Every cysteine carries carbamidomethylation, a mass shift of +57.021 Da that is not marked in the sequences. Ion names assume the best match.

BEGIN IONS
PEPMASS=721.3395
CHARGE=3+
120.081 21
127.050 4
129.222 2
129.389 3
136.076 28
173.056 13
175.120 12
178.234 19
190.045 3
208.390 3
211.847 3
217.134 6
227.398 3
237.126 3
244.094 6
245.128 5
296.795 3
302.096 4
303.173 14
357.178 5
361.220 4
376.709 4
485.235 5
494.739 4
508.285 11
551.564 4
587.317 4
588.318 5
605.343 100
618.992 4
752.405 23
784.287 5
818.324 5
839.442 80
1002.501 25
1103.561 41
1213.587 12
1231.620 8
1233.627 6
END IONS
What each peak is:
- 175.120: y1
- 361.220: y3
- 508.285: y4
- 605.343: y5
- 303.173: y5 2+
- 752.405: y6
- 376.709: y6 2+
- 839.442: y7
- 1002.501: y8
- 1103.561: y9
- 1231.620: y10
- 173.056: b2
- 302.096: b3
- 818.324: b8
- 245.128: y2-NH3
- 588.318: y5-NH3
- 1213.587: y10-H2O
- 244.094: int. NE
- 357.178: int. NEI
- 485.235: int. NEIQ
- 120.081: immonium F
- 136.076: immonium Y
Match: GDESSVNEIQTYSFPFVSR
Estimated confidence: 0.99
Modified residues: none; Molecular formula: C95H140N24O34; Monoisotopic mass: 2160.9964 Da; Explained intensity: 85%; Cleavages seen: 12 of 18; Protein: Peptidoglycan-recognition protein (LOC113502933, A0A7E5WIG9); Residues: 25-43; Precursor neutral mass: 2160.997 Da; Residues whose order the peaks leave open: G1-D2, S4-E8, V17-S18

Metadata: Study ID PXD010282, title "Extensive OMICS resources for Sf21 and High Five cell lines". The study's record names Spodoptera frugiperda and Trichoplusia ni. Protein digestion was performed with trypsin. The software merged each recognised isotope cluster into one peak at charge 1.